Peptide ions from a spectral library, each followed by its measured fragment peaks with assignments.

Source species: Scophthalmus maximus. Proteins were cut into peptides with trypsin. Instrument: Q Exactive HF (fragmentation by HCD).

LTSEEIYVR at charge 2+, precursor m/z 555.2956
120.081	20	?
125.107	4	?
129.102	3	?
142.123	13	?
152.107	6	?
169.134	5	?
171.076	4	TS-H2O internal
175.119	13	y1
187.144	37	a2
189.087	6	TS internal
191.118	10	?
197.129	8	b2-H2O
215.139	22	b2
217.081	6	SE internal
219.113	10	?
260.107	3	?
274.188	4	y2
284.161	5	b3-H2O
346.125	4	SEE internal
404.187	3	?
437.253	14	y3
439.223	3	y7-H2O 2+
480.743	6	?
517.274	3	?
546.278	3	?
550.334	16	y4
631.316	12	?
679.377	29	y5
709.366	3	?
742.346	3	?
759.376	11	?
808.420	19	y6
865.464	4	?
877.443	4	y7-H2O
890.414	13	?
895.452	100	y7
961.455	6	?
978.486	3	y8-H2O
996.500	33	y8
1006.482	8	?
Match confidence: near certain, 99%

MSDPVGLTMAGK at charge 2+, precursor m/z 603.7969
120.081	42	?
129.102	20	y1-H2O
136.076	85	?
147.113	19	y1
173.092	14	?
173.129	12	?
175.118	10	?
181.097	29	?
186.088	12	?
187.144	100	?
191.084	12	a2
201.123	26	?
215.139	64	?
218.150	13	?
292.129	18	?
407.158	14	?
422.738	36	?
437.249	24	y9 2+
496.272	48	?
508.291	11	?
536.284	12	?
576.302	16	?
594.312	13	?
677.365	40	y7
689.382	18	?
694.389	42	?
757.407	17	?
776.430	11	y8
793.454	22	?
802.463	12	?
805.436	12	?
844.468	87	?
873.485	47	y9
917.496	74	?
978.538	25	?
988.526	19	y10
991.536	60	?
1028.528	14	?
1061.499	13	?
1075.540	15	y11
Match confidence: near certain, 99%